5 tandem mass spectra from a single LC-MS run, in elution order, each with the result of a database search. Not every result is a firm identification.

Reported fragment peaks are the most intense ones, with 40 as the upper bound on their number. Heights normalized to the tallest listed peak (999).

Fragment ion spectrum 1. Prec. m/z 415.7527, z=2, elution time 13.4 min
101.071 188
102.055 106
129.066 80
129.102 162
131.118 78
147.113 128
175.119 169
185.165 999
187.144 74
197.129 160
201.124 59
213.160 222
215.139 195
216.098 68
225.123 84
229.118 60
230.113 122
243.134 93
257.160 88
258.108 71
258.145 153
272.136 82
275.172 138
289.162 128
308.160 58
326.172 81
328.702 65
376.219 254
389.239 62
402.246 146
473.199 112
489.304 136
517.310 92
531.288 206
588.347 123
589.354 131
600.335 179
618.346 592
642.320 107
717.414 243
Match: LVELTQK
Probability correct: 90%
Explained peaks:
185.165,a2+
618.346,y5+
376.219,y3+
717.414,y6+
213.160,b2+
215.139,int. LT
101.071,imm Q
600.335,y5-H2O+
129.102,y1-H2O+
197.129,int. LT-H2O
258.145,y2-NH3+
275.172,y2+
489.304,y4+
147.113,y1+
230.113,int. TQ
102.055,imm E
243.134,int. EL
257.160,y2-H2O+
225.123,int. EL-H2O
187.144,int. LT-CO
229.118,int. VE
201.124,int. VE-CO

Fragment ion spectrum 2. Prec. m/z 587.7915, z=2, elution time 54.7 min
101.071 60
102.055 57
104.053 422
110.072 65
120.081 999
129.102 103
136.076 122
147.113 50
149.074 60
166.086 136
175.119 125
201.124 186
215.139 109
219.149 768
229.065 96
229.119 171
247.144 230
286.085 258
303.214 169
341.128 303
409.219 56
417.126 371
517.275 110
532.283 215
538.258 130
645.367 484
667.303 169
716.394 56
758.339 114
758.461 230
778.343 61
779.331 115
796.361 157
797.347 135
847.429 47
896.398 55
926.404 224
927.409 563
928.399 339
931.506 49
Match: MN[-17.0265]GMLLNDRK
Probability correct: 70%
Explained peaks:
645.367,y5+
104.053,imm M
417.126,b4+
286.085,b3+
532.283,y4+
303.214,y2+
129.102,y1-H2O+
229.065,b2+
147.113,y1+

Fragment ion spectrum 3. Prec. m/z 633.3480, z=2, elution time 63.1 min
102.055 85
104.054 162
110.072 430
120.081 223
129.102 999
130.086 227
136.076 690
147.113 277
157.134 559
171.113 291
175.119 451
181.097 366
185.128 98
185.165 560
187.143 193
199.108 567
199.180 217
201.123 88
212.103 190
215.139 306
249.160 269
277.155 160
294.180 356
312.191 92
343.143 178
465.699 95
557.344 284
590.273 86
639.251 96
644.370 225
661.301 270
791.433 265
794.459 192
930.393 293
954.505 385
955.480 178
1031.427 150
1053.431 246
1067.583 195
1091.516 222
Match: PTIYFSPANKK
Probability correct: 99%
Organism: Homo sapiens
Explained peaks:
129.102,y1-H2O+
136.076,imm Y
199.108,b2+
954.505,y8+
181.097,b2-H2O+
294.180,b3-H2O+
171.113,a2+
557.344,y5+
147.113,y1+
791.433,y7+
130.086,y1-NH3+
644.370,y6+
120.081,imm F
1067.583,y9+
312.191,b3+

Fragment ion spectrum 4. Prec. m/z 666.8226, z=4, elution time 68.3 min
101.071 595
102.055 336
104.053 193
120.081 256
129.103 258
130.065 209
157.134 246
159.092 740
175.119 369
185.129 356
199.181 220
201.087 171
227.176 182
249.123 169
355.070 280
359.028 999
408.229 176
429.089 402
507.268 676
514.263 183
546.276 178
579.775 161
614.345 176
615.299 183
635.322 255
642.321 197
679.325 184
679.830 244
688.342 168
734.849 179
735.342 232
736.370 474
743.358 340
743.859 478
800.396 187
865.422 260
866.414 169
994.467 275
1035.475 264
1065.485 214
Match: RLQEDKEQMAQQ[+0.9840]LAEETQGFQR
Probability correct: 50%
Next best: RLQEDKEQMAQ[+0.9840]QLAEETQGFQR, probability 45%
Too few site-determining ions to place the modification firmly.
Organism: Homo sapiens
Explained peaks for the first candidate:
507.268,y4+
101.071,imm Q
743.859,b12++
736.370,y6+
175.119,y1+
185.129,int. LA
102.055,imm E
994.467,y8+
865.422,y7+
120.081,imm F
635.322,y5+
157.134,int. LA-CO
679.830,b11++ isotope
735.342,b12-NH3++
1065.485,y9+
642.321,b5+
104.053,imm M
800.396,b13++
679.325,b11++
514.263,b8++
615.299,b10++
734.849,b12-H2O++
201.087,int. AE
579.775,b9++

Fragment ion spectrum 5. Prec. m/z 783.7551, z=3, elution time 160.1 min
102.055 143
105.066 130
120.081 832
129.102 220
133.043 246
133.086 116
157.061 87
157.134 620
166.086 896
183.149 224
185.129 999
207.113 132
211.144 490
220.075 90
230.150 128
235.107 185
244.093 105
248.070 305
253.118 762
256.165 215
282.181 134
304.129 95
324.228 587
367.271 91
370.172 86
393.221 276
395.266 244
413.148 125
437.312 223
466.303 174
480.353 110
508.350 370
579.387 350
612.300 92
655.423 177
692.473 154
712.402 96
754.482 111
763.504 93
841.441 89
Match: ALAPLLLAFVTKPNSALESC[+57.0215]SF
Probability correct: 90%
Organism: Homo sapiens
Explained peaks:
185.129,b2+
166.086,y1+
120.081,imm F
253.118,y2+
157.134,a2+
324.228,int. PLL
211.144,int. PL
508.350,int. PLLLA
579.387,b6+
248.070,int. SC[+57.0215]
133.043,imm C(cam)
395.266,int. LAPL
183.149,int. PL-CO
437.312,int. PLLL
256.165,b3+
235.107,y2-H2O+
655.423,int. PLLLAF
466.303,b5+
692.473,b7+
102.055,imm E
282.181,int. LAP
230.150,int. TK
413.148,y3+
763.504,b8+
612.300,int. PNSALE
220.075,int. SC[+57.0215]-CO
370.172,int. PNSA

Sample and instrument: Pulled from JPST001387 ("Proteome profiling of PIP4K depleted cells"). The origin of the sample is Homo sapiens. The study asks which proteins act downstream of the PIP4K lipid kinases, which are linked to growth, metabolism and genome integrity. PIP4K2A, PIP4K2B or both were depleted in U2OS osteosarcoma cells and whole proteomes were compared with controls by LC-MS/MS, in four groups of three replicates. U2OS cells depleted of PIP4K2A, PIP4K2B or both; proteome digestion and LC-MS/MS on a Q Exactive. Sample details: strain: U2OS; material: cells. Digestion enzyme: trypsin. The experiment used Q Exactive as its mass spectrometer.